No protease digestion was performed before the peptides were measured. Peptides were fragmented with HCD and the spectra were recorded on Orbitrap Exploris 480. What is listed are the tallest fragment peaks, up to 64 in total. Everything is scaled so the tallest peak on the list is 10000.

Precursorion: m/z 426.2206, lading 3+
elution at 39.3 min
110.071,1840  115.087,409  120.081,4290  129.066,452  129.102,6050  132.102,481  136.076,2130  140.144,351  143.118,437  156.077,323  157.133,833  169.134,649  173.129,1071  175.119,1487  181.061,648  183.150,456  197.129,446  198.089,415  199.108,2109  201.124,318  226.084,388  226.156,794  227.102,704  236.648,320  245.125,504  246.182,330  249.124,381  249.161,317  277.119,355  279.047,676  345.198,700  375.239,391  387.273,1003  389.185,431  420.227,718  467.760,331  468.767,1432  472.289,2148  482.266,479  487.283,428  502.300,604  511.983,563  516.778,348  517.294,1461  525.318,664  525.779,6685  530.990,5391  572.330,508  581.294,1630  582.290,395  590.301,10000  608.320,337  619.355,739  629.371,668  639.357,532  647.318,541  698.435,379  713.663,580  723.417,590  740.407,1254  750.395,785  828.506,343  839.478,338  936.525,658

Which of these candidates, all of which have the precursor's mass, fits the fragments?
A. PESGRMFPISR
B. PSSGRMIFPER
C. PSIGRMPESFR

Answer: A
Matched b and y ion counts: 10 for A, 2 for B and 2 for C.

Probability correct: 0.99
Ions assigned:
* 175.119 = y1
* 375.239 = y3
* 472.289 = y4
* 236.648 = y4^2+
* 619.355 = y5
* 750.395 = y6
* 482.266 = y8^2+
* 525.779 = y9^2+
* 590.301 = y10^2+
* 227.102 = b2
* 245.125 = y2-NH3
* 516.778 = y9-H2O^2+
* 581.294 = y10-H2O^2+
* 199.108 = a2
* 173.129 = internal-IS-CO
* 201.124 = internal-IS
* 120.081 = imm F